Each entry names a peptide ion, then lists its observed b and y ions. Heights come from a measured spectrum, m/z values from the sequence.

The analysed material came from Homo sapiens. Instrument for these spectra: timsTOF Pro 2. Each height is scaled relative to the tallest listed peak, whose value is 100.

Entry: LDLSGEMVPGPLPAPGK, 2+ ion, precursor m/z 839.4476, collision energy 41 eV
mz 301.19 intens 10 "y3"
mz 372.22 intens 53 "y4"
mz 469.28 intens 100 "y5"
mz 833.49 intens 55 "y9"
mz 845.41 intens 63 "b8"
mz 932.56 intens 30 "y10"
mz 1063.60 intens 41 "y11"
mz 1249.66 intens 30 "y13"
mz 1336.69 intens 5 "y14"

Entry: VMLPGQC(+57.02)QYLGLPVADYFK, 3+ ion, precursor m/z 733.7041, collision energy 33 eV
mz 344.20 intens 23 "b3"
mz 420.22 intens 82 "y7++"
mz 476.76 intens 32 "y8++"
mz 643.31 intens 21 "y5"
mz 742.38 intens 35 "y6"
mz 786.36 intens 29 "b7"
mz 839.43 intens 100 "y7"
mz 928.46 intens 36 "y16++"
mz 1009.54 intens 21 "y9"
mz 1050.52 intens 32 "y18++"
mz 1077.49 intens 37 "b9"
mz 1122.62 intens 26 "y10"
mz 1247.59 intens 29 "b11"

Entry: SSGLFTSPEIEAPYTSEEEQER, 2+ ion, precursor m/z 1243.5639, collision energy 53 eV
mz 432.22 intens 42 "y3"
mz 492.25 intens 85 "b5"
mz 680.32 intens 83 "b7"
mz 690.31 intens 100 "y5"
mz 906.38 intens 78 "y7"
mz 1007.43 intens 47 "y8"
mz 1148.55 intens 55 "b11"
mz 1170.49 intens 71 "y9"
mz 1219.58 intens 8 "b12"
mz 1267.54 intens 56 "y10"
mz 1338.58 intens 72 "y11"

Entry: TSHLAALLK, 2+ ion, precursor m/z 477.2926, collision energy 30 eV
mz 326.15 intens 35 "b3"
mz 373.28 intens 46 "y3"
mz 439.23 intens 74 "b4"
mz 444.32 intens 22 "y4"
mz 510.27 intens 36 "b5"
mz 515.36 intens 31 "y5"
mz 581.30 intens 74 "b6"
mz 628.44 intens 100 "y6"
mz 694.39 intens 47 "b7"
mz 765.50 intens 32 "y7"
mz 807.47 intens 46 "b8"
mz 852.53 intens 31 "y8"

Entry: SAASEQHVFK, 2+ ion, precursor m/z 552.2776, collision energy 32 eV
mz 294.18 intens 98 "y2"
mz 393.25 intens 64 "y3"
mz 530.31 intens 62 "y4"
mz 658.37 intens 92 "y5"
mz 711.31 intens 63 "b7"
mz 787.41 intens 100 "y6"
mz 874.44 intens 72 "y7"
mz 945.48 intens 64 "y8"
mz 957.44 intens 71 "b9"

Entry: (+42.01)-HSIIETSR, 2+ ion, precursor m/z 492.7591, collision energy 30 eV
mz 262.15 intens 63 "y2"
mz 363.20 intens 70 "y3"
mz 492.24 intens 95 "y4"
mz 493.28 intens 100 "b4"
mz 723.37 intens 54 "b6"
mz 805.44 intens 11 "y7"
mz 810.40 intens 58 "b7"

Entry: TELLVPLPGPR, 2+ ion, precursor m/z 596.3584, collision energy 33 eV
mz 231.10 intens 25 "b2"
mz 272.17 intens 15 "y2"
mz 344.18 intens 14 "b3"
mz 457.27 intens 22 "b4"
mz 636.38 intens 100 "y6"
mz 735.45 intens 16 "y7"
mz 848.54 intens 20 "y8"
mz 961.62 intens 15 "y9"

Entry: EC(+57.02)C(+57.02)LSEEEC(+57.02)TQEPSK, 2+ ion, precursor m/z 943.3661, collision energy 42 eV
mz 234.14 intens 100 "y2"
mz 290.08 intens 79 "b2"
mz 331.20 intens 51 "y3"
mz 450.11 intens 41 "b3"
mz 460.24 intens 56 "y4"
mz 563.20 intens 59 "b4"
mz 588.30 intens 52 "y5"
mz 650.23 intens 50 "b5"
mz 689.35 intens 43 "y6"
mz 779.27 intens 36 "b6"
mz 849.38 intens 49 "y7"
mz 978.42 intens 55 "y8"
mz 1107.46 intens 51 "y9"
mz 1236.50 intens 32 "y10"
mz 1323.54 intens 20 "y11"
mz 1436.62 intens 13 "y12"

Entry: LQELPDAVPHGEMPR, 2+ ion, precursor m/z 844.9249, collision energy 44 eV
mz 242.15 intens 48 "b2"
mz 371.19 intens 100 "b3"
mz 403.21 intens 36 "y3"
mz 484.28 intens 19 "b4"
mz 589.28 intens 56 "y5"
mz 726.34 intens 24 "y6"
mz 767.39 intens 29 "b7"
mz 823.39 intens 71 "y7"
mz 866.46 intens 31 "b8"
mz 922.46 intens 29 "y8"
mz 993.49 intens 35 "y9"
mz 1108.52 intens 40 "y10"
mz 1205.57 intens 35 "y11"
mz 1318.66 intens 6 "y12"
mz 1447.70 intens 13 "y13"
mz 1514.73 intens 28 "b14"

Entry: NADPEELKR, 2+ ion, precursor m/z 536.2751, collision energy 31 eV
mz 301.11 intens 73 "b3"
mz 527.21 intens 56 "b5"
mz 545.34 intens 23 "y4"
mz 674.38 intens 40 "y5"
mz 771.44 intens 100 "y6"
mz 886.46 intens 40 "y7"
mz 957.50 intens 23 "y8"

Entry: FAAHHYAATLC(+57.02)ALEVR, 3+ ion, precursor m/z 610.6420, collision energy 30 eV
mz 364.17 intens 53 "b6++"
mz 399.69 intens 100 "b7++"
mz 435.21 intens 87 "b8++"
mz 516.31 intens 43 "y4"
mz 564.27 intens 54 "b5"
mz 587.35 intens 53 "y5"
mz 747.38 intens 64 "y6"
mz 798.37 intens 31 "b7"
mz 860.47 intens 28 "y7"
mz 869.41 intens 32 "b8"
mz 970.45 intens 79 "b9"

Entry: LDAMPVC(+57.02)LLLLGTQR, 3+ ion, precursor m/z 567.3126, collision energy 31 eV
mz 300.16 intens 60 "b3"
mz 431.20 intens 31 "b4"
mz 461.25 intens 62 "y4"
mz 528.25 intens 56 "b5"
mz 574.33 intens 100 "y5"
mz 627.32 intens 36 "b6"
mz 687.41 intens 41 "y6"
mz 800.50 intens 76 "y7"
mz 900.43 intens 37 "b8"
mz 913.58 intens 56 "y8"
mz 1013.52 intens 30 "b9"
mz 1073.61 intens 25 "y9"
mz 1269.73 intens 22 "y11"

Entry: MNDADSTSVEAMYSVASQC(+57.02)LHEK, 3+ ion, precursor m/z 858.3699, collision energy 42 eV
mz 413.21 intens 41 "y3"
mz 486.73 intens 60 "y8++"
mz 547.18 intens 52 "b5"
mz 579.78 intens 66 "y10++"
mz 686.33 intens 76 "y5"
mz 735.26 intens 59 "b7"
mz 762.35 intens 55 "y13++"
mz 822.29 intens 44 "b8"
mz 826.87 intens 61 "y14++"
mz 901.42 intens 41 "y7"
mz 919.92 intens 81 "y16++"
mz 970.45 intens 100 "y17++"
mz 1071.53 intens 26 "y9"
mz 1158.56 intens 52 "y10"
mz 1221.53 intens 98 "y22++"

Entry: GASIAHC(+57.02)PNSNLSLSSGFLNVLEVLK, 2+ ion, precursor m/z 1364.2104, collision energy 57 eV
mz 359.27 intens 67 "y3"
mz 488.31 intens 68 "y4"
mz 537.28 intens 72 "b6"
mz 601.39 intens 100 "y5"
mz 697.31 intens 80 "b7"
mz 814.50 intens 64 "y7"
mz 908.40 intens 20 "b9"
mz 1109.48 intens 27 "b11"
mz 1418.83 intens 34 "y13"
mz 1596.74 intens 53 "b16"